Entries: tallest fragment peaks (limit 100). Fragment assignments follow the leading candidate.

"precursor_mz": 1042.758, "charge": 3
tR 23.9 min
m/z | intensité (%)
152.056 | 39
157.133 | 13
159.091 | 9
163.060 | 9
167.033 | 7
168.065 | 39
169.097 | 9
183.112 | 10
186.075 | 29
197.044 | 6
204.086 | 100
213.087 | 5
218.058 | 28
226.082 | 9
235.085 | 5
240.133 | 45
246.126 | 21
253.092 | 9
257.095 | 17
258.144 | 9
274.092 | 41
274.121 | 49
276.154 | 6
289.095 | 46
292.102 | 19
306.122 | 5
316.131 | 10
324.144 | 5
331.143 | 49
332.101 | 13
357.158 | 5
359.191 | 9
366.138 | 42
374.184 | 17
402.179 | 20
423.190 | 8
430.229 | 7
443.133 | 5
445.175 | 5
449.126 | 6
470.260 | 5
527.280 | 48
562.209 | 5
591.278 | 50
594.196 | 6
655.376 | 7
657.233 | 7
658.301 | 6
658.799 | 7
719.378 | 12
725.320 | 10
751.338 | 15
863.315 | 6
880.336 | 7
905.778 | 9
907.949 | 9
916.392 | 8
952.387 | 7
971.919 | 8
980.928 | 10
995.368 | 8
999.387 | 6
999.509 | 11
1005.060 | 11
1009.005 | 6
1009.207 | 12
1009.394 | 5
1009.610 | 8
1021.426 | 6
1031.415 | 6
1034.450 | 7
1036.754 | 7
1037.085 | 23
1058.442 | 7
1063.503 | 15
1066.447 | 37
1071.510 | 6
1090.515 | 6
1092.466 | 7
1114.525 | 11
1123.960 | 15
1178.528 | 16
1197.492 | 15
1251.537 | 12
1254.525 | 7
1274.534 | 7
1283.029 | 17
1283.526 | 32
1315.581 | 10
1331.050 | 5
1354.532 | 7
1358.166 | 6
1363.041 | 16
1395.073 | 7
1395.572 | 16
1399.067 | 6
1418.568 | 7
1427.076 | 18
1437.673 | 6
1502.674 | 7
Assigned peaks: Imm-W (159.091) | a2+ (246.126) | y2-H2O+ (258.144) | b2+ (274.121) | y2+ (276.154) | internal-C[Carbamidomethyl]GA (289.095) | internal-PAM[Oxidation] (316.131) | b3+ (331.143) | internal-C[Carbamidomethyl]GN (332.101) | y3-CH4SO+ (359.191) | a4+ (374.184) | b4+ (402.179) | y3+ (423.190) | y4-CH4SO+ (430.229) | internal-PAM[Oxidation]E (445.175) | internal-C[Carbamidomethyl]GAC[Carbamidomethyl] (449.126) | y5-CH4SO+ (527.280) | b5+ (562.209) | y5+ (591.278) | y6-CH4SO+ (655.376) | y11++ (658.301) | y11++ isotope (658.799) | y6+ (719.378) | y12++ (751.338) | b8-NH3+ (863.315) | b8+ (880.336) | y15++ (916.392) | y16-NH3++ (971.919) | b9+ (995.368) | y9-CH4SO+ (999.509) | y26+++ (1005.060) | prec-CH4SO+++ (1021.426) | y18-CH4SO++ (1034.450) | prec-H2O+++ (1036.754) | prec-NH3+++ (1037.085) | y9+ (1063.503) | y18++ (1066.447) | y19++ (1123.960) | y10+ (1178.528) | y20++ (1197.492) | y21++ (1254.525) | y22++ (1283.029) | y22++ isotope (1283.526) | y11+ (1315.581) | y23-CH4SO++ (1331.050) | y23-NH3++ (1354.532) | y23++ (1363.041) | y25-CH4SO++ (1395.073) | y25-CH4SO++ isotope (1395.572) | y25-NH3++ (1418.568) | y25++ (1427.076) | y12-CH4SO+ (1437.673)
Putative peptide: LC[Carbamidomethyl]GAC[Carbamidomethyl]GNFDGDQTNDWHDSQEKPAM[Oxidation]EK
Assignment confidence: almost certain, 99%
Runners-up: nothing close
Molecular formula: C127H188N38O49S3
Backbone bonds with an ion: 18 of 26
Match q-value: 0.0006
Order not fixed by the main ion series: G10-Q12, T13-D15, S19-E21, P23-A24, E26-K27

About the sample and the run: The digest was prepared with trypsin. Method used for fragmentation: HCD.